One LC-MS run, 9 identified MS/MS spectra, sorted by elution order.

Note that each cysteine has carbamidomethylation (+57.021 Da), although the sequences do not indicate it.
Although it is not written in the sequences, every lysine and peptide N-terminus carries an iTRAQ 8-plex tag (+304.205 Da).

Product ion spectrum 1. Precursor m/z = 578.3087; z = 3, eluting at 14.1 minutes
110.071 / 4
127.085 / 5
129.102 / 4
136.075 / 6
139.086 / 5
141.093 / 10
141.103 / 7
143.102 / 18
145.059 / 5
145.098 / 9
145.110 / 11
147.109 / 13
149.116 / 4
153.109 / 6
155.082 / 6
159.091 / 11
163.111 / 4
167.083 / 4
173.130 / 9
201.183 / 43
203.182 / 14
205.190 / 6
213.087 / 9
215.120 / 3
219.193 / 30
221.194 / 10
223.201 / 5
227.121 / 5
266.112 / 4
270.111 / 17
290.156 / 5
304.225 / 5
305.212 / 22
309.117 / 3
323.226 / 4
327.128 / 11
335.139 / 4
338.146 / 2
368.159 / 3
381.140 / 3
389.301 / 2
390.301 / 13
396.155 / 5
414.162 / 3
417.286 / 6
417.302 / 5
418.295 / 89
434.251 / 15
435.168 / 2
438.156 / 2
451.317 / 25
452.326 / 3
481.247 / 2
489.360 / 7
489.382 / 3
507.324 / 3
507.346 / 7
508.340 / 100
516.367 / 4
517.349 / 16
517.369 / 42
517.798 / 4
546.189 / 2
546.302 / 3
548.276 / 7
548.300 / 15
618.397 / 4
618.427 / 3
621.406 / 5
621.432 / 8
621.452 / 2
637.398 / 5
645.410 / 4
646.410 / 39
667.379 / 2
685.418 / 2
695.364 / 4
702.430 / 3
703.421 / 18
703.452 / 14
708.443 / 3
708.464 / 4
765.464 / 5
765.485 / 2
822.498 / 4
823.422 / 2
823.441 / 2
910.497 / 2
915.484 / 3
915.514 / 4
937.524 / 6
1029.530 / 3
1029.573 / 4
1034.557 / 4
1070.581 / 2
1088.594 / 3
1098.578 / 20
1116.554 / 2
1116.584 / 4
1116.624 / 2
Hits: {"ENFQSGEWK": "probable, 90%"}
Molecular formula: C64[13C]14H117N19[15N]2O23
Monoisotopic mass: 1731.9042 Da
Precursor error: +0.1 ppm
Cleavages seen: 6 of 8
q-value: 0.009
Stretches of unproven order: S5-E7
Assignments:
451.317	y1
637.398	y2
910.497	y5
434.251	b1
548.300	b2
695.364	b3
823.422	b4
667.379	a3
159.091	imm W
305.212	whole tag

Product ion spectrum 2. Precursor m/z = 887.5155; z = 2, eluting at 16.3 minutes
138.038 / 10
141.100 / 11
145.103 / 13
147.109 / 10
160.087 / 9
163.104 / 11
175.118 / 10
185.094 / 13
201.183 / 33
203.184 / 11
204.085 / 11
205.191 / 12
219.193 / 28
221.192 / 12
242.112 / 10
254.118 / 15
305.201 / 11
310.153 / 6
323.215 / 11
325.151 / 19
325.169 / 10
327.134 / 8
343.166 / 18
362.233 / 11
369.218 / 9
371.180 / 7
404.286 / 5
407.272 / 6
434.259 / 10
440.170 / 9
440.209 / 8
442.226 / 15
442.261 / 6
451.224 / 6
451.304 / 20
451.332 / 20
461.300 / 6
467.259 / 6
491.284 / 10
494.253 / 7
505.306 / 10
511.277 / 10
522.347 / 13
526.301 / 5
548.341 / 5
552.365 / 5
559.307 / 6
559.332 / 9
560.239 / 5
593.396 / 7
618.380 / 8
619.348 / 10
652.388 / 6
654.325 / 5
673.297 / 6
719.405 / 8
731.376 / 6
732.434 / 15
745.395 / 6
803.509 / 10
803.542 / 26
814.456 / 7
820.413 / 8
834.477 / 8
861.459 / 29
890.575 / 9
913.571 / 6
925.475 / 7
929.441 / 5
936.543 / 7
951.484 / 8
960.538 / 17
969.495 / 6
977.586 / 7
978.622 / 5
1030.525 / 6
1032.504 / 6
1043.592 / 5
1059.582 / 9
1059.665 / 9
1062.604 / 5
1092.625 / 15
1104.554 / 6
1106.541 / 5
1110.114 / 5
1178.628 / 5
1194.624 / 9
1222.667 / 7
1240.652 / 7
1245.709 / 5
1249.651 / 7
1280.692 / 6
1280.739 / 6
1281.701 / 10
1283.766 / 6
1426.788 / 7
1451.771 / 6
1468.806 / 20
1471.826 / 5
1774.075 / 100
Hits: {"GEQLEVVYTK": "probable, 90%"}
Molecular formula: C66[13C]14H132N18[15N]2O24
Monoisotopic mass: 1773.0134 Da
Precursor error: +1.7 ppm
Cleavages seen: 7 of 9
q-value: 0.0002
Stretches of unproven order: Q3-L4, T9-K10
Assignments:
552.365	y2
913.571	y5
1283.766	y8
362.233	b1
491.284	b2
732.434	b4
861.459	b5
960.538	b6
1059.582	b7
1222.667	b8

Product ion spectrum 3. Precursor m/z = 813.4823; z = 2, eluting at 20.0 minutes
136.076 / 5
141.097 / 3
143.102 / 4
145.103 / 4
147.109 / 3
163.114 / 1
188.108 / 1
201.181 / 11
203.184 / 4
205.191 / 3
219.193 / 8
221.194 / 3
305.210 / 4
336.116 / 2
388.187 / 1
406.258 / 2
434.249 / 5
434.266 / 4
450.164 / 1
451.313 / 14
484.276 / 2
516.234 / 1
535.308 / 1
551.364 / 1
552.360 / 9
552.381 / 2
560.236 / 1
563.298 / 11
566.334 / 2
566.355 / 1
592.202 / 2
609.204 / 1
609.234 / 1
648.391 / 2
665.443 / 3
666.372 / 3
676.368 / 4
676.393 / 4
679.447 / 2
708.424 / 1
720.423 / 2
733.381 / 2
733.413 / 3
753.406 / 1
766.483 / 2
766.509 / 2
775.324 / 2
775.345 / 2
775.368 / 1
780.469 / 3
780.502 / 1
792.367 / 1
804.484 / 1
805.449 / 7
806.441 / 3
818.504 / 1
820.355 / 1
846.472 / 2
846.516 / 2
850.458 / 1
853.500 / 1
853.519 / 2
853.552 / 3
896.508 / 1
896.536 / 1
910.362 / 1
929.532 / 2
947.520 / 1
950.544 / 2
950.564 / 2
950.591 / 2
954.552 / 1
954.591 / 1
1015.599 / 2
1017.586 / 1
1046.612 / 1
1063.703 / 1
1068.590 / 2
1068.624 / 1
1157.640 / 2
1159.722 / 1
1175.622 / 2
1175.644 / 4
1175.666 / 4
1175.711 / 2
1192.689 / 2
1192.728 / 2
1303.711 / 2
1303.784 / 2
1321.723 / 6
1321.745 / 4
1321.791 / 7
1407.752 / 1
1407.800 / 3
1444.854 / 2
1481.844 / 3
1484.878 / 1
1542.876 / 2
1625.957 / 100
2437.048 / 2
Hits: {"EEIGLTLDK": "confident, 99%"}
Molecular formula: C58[13C]14H124N16[15N]2O23
Monoisotopic mass: 1624.9497 Da
Precursor error: +0.2 ppm
Cleavages seen: 8 of 8
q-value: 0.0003
Stretches of unproven order: none
Assignments:
451.313	y1
566.355	y2
780.469	y4
950.591	y6
1192.728	y8
434.249	b1
563.298	b2
676.393	b3
733.413	b4
846.472	b5
947.520	b6
1175.644	b8
1175.666	y8-NH3
929.532	b6-H2O
1157.640	b8-H2O
406.258	a1
535.308	a2
648.391	a3
804.484	parent-H2O 2+
1625.957	parent
305.210	whole tag

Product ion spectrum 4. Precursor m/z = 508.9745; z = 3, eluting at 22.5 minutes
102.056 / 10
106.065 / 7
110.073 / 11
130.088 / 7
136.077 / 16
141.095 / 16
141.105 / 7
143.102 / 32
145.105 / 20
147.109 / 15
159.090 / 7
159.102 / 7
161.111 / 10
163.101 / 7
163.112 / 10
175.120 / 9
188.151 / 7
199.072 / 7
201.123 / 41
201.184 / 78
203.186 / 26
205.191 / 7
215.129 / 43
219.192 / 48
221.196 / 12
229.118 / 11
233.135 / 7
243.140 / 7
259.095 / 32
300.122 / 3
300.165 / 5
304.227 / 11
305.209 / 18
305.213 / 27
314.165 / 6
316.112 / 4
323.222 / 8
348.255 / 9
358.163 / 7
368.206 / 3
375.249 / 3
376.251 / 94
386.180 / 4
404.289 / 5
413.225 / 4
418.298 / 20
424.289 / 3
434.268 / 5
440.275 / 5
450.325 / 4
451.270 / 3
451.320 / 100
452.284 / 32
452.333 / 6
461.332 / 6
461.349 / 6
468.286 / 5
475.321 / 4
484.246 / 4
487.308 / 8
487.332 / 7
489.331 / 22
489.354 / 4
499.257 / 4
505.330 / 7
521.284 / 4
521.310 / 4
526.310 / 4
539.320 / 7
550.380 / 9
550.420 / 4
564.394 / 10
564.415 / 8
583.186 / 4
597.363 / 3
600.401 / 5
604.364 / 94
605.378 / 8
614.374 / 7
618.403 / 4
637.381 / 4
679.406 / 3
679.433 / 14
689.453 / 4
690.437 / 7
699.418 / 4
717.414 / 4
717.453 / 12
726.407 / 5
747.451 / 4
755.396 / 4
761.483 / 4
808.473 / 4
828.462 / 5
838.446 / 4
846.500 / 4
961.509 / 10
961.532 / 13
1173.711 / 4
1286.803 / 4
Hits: {"AIDLEDIK": "confident, 99%"}
Molecular formula: C54[13C]14H117N15[15N]2O21
Monoisotopic mass: 1523.9020 Da
Precursor error: -0.2 ppm
Cleavages seen: 7 of 7
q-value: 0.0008
Stretches of unproven order: none
Assignments:
451.320	y1
564.394	y2
679.433	y3
808.473	y4
376.251	b1
489.331	b2
604.364	b3
717.453	b4
846.500	b5
961.509	b6
452.284	y5-H2O 2+
828.462	b5-H2O
348.255	a1
461.332	a2
689.453	a4
358.163	internal DLE
102.056	imm E
305.213	whole tag

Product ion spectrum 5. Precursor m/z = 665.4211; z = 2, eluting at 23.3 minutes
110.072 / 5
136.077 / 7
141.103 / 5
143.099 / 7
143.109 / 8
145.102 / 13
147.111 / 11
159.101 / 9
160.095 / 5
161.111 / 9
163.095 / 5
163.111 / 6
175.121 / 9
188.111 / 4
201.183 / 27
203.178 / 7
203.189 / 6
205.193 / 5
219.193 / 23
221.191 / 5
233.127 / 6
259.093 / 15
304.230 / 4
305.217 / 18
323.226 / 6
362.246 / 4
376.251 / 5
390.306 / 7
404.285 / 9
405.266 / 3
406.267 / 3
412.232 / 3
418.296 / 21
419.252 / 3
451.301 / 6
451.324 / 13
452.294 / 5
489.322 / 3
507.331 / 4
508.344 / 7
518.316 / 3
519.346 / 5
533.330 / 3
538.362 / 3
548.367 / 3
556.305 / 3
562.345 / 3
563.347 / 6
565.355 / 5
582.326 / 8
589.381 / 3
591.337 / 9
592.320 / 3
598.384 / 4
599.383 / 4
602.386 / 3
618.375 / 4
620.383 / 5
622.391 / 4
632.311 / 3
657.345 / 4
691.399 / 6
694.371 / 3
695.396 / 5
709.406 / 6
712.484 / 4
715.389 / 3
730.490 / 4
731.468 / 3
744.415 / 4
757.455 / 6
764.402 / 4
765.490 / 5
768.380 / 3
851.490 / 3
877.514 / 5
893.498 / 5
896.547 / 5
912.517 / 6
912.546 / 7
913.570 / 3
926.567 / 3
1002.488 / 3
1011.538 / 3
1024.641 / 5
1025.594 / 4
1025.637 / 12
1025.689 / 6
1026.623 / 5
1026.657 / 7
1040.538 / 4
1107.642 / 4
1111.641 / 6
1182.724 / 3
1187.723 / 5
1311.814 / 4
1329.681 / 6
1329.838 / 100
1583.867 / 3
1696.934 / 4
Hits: {"LFGSIGK": "probable, 90%"}
Molecular formula: C48[13C]14H104N14[15N]2O15
Monoisotopic mass: 1328.8277 Da
Precursor error: -0.1 ppm
Cleavages seen: 6 of 6
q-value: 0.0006
Stretches of unproven order: none
Assignments:
451.324	y1
508.344	y2
765.490	y5
912.546	y6
418.296	b1
565.355	b2
622.391	b3
709.406	b4
691.399	b4-H2O
390.306	a1
1329.838	parent

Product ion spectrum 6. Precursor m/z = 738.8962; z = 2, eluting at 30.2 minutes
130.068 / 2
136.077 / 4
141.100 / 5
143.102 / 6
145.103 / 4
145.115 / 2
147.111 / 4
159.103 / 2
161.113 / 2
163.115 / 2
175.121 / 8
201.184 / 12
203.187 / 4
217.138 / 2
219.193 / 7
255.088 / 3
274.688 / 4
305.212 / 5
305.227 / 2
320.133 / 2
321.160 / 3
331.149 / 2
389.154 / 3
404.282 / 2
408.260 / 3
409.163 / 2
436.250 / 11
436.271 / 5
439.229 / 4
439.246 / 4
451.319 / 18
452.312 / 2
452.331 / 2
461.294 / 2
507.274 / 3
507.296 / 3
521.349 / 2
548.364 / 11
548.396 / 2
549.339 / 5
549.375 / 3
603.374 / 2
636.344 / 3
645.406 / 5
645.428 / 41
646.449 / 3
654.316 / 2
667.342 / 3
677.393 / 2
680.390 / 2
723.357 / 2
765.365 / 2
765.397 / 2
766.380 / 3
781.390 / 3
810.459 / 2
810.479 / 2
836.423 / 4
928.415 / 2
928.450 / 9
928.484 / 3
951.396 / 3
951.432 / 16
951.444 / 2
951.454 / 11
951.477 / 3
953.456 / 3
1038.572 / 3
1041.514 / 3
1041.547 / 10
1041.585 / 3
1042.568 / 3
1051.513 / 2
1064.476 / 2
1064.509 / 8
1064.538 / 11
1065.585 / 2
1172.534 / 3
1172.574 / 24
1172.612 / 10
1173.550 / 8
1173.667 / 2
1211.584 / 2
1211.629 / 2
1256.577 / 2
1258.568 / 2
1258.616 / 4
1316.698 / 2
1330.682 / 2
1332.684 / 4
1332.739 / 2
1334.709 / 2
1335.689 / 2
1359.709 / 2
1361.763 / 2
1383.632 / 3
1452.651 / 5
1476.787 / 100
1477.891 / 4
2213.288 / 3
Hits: {"MLFNVETYR": "probable, 90%"}
Molecular formula: C60[13C]7H105N16[15N]O18S
Monoisotopic mass: 1475.7749 Da
Precursor error: +2.0 ppm
Cleavages seen: 6 of 8
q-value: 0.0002
Stretches of unproven order: V5-E6, T7-Y8
Assignments:
175.121	y1
439.229	y3
667.342	y5
781.390	y6
928.450	y7
1041.547	y8
436.250	b1
549.339	b2
810.459	b4
1038.572	b6
321.160	y2-NH3
408.260	a1
521.349	a2
1476.787	parent
136.077	imm Y
305.212	whole tag

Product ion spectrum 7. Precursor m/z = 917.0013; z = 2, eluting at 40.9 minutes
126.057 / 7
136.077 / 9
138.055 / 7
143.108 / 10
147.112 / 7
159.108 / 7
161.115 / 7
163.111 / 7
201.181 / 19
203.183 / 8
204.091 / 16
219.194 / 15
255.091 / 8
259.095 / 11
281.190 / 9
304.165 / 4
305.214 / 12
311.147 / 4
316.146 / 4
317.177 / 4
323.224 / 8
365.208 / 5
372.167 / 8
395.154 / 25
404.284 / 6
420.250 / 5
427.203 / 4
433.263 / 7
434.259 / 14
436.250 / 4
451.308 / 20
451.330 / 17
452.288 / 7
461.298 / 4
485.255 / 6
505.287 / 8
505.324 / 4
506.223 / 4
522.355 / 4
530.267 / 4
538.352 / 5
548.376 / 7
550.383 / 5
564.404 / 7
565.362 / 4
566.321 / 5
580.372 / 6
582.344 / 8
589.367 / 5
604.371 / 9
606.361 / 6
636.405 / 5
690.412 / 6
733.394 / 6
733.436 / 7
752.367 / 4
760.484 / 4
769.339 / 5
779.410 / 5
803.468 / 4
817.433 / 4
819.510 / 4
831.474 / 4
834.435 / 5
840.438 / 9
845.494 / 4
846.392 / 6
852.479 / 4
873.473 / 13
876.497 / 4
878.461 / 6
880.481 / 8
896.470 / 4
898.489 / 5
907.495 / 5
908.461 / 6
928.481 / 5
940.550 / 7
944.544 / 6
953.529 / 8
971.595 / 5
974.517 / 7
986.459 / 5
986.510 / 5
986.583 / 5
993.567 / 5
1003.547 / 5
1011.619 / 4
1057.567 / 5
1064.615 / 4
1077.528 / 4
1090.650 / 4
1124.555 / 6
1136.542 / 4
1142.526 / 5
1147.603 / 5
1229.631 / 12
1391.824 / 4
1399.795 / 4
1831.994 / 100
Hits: {"EAVEFIEEMK": "probable, 90%"}
Molecular formula: C68[13C]14H133N17[15N]2O25S
Monoisotopic mass: 1831.9851 Da
Precursor error: +1.6 ppm
Cleavages seen: 6 of 9
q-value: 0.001
Stretches of unproven order: E7-K10
Assignments:
840.438	y4
953.529	y5
1229.631	y7
434.259	b1
505.287	b2
604.371	b3
733.394	b4
880.481	b5
993.567	b6
852.479	a5
305.214	whole tag

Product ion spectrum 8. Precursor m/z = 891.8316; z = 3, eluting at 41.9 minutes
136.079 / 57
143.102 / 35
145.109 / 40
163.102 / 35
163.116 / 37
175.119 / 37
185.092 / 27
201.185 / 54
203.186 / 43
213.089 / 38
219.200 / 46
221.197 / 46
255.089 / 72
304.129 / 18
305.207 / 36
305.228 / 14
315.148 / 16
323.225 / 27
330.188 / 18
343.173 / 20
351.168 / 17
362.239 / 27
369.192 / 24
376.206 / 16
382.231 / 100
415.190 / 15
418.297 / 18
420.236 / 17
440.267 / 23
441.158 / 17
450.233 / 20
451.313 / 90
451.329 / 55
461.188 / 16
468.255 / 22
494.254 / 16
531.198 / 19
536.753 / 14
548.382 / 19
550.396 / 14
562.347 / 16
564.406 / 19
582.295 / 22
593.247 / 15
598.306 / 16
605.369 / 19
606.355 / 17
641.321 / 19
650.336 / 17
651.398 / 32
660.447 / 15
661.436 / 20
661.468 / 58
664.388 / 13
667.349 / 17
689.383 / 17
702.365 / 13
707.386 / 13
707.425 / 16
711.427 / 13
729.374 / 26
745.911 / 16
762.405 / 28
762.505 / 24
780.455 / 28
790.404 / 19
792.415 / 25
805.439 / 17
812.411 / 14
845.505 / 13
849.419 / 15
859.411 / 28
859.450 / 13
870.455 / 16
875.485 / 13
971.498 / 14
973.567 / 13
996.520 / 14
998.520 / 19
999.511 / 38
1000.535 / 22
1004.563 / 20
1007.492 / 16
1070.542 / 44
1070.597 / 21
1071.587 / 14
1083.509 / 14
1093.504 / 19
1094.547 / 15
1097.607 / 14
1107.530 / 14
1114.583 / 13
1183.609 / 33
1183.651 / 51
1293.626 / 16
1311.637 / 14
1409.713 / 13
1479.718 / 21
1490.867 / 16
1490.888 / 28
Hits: {"GPFTYEALPPSSVNFTPLK": "confident, 99%"}
Molecular formula: C112[13C]14H193N27[15N]2O34
Monoisotopic mass: 2672.4675 Da
Precursor error: +2.0 ppm
Cleavages seen: 11 of 18
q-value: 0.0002
Stretches of unproven order: P2-F3, T4-Y5, P9-S11, S12-F15
Assignments:
451.313	y1
564.406	y2
661.468	y3
762.505	y4
605.369	y8 2+
1490.867	y11
362.239	b1
606.355	b3
870.455	b5
999.511	b6
1070.542	b7
1183.651	b8
689.383	b4-H2O

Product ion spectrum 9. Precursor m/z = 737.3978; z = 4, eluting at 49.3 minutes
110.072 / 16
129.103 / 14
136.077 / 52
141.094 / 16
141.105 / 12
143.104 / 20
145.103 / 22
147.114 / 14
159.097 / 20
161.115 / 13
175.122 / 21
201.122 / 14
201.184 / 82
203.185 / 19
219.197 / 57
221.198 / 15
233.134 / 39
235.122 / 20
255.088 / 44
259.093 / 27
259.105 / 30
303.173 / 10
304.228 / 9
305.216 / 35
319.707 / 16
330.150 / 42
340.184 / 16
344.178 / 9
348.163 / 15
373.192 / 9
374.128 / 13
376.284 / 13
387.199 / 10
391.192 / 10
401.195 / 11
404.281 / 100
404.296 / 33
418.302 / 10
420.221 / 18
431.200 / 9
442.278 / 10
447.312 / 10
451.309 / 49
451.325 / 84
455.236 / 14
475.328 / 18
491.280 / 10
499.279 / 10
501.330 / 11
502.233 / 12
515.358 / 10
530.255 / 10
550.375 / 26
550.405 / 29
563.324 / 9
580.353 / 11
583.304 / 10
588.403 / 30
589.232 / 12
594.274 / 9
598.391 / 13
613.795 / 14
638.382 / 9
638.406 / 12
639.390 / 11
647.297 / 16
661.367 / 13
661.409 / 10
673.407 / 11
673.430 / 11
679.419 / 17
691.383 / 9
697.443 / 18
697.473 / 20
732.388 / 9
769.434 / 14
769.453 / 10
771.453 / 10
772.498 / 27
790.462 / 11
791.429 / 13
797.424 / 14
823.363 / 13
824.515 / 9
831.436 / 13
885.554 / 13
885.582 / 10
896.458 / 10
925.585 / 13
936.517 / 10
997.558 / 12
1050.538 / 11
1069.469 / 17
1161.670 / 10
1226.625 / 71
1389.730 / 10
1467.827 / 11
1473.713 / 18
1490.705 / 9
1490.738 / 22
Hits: {"VPHMLDNDYTPYSALDIFVK": "probable, 90%"}
Molecular formula: C122[13C]14H208N30[15N]2O38S
Monoisotopic mass: 2945.5458 Da
Precursor error: +5.5 ppm
Cleavages seen: 9 of 19
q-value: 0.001
Stretches of unproven order: L5-D6, N7-D8, Y9-T10, P11-I17, F18-V19
Assignments:
451.325	y1
697.443	y3
404.281	b1
501.330	b2
638.382	b3
769.434	b4
997.558	b6
499.279	b6 2+
1226.625	b8
1490.738	b10
1473.713	b10-NH3
376.284	a1
594.274	internal PHMLD
110.072	imm H
136.077	imm Y
305.216	whole tag

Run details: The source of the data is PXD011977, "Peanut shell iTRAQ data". The sample was sourced from Arachis hypogaea. Conditions of this sample: run type: fraction series; material: shell; extract: high-pH reversed-phase peptide fraction; itraq channels: mixed treatment conditions. Protease for the digest: trypsin. Instrument for these spectra: TripleTOF 5600.